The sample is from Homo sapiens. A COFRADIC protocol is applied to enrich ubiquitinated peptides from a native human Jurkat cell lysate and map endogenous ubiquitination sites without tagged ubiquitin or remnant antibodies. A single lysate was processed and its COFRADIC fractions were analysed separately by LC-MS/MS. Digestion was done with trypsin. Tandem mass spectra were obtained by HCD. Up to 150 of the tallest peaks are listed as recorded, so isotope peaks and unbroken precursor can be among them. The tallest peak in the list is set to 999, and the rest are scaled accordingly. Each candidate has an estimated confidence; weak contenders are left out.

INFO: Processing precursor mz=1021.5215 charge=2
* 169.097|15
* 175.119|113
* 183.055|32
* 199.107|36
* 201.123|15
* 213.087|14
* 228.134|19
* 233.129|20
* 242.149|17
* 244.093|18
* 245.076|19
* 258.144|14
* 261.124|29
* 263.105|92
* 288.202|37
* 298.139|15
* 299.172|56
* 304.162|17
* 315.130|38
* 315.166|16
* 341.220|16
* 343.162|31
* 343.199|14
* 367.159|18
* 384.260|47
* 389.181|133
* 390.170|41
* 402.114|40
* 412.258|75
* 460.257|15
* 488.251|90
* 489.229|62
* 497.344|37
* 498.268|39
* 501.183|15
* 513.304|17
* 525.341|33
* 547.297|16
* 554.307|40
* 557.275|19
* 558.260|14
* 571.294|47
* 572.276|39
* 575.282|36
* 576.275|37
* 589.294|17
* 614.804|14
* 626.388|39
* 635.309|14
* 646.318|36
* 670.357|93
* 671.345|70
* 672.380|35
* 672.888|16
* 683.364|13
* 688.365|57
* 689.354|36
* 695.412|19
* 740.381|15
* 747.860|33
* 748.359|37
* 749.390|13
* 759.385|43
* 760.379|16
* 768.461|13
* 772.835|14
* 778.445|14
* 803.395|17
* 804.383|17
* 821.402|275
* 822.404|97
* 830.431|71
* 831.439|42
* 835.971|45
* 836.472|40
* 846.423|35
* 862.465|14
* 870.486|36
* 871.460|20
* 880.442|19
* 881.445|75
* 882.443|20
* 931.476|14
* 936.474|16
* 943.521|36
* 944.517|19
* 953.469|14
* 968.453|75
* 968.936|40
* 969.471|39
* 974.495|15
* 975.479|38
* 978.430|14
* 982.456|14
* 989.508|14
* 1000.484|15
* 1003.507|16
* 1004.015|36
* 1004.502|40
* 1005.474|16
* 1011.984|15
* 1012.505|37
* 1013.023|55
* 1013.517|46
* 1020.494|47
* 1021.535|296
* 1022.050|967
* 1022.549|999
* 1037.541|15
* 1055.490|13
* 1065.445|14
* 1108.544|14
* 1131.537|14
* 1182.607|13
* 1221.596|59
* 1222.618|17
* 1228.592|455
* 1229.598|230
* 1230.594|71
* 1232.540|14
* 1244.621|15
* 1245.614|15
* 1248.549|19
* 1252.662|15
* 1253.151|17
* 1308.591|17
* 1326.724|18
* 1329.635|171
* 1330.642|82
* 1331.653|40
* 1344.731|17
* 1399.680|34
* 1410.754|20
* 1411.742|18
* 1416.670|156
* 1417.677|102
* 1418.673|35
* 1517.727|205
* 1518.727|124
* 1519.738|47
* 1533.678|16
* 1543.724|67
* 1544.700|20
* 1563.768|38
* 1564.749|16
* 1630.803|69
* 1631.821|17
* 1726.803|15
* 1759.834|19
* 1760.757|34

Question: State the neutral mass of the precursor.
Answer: The calculation (m/z − 1.00728) × 2 returns 2041.028 Da.

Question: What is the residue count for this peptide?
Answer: Peptide length = 19 residues.

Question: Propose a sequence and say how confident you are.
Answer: GLLGALTSTPYSPTQ[Deamidated]HLER
Conf.: probable

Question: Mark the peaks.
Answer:
175.119 → y1
304.162 → y2
554.307 → y4
881.445 → y7
1131.537 → y9
1228.592 → y10
614.804 → y10++
1329.635 → y11
1416.670 → y12
1517.727 → y13
1630.803 → y14
936.474 → y17++
341.220 → b4
412.258 → b5
525.341 → b6
626.388 → b7
557.275 → y9-H2O++
695.412 → b8-H2O
384.260 → a5
497.344 → a6
1013.023 → precursor-NH3++
1021.535 → precursor++
242.149 → internal LGA
343.199 → internal GALT
882.443 → y7 iso1
1013.517 → precursor-NH3++ iso1
1229.598 → y10 iso1
1230.594 → y10 iso2
1330.642 → y11 iso1
1331.653 → y11 iso2
1417.677 → y12 iso1
1418.673 → y12 iso2
1518.727 → y13 iso1
1519.738 → y13 iso2

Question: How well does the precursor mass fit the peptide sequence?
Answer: The computed m/z is 1021.5313; the error is therefore -9.6 ppm.

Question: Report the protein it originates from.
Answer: CYFIP-related Rac1 interactor B (CYRIB, Q9NUQ9), residues 106 to 124.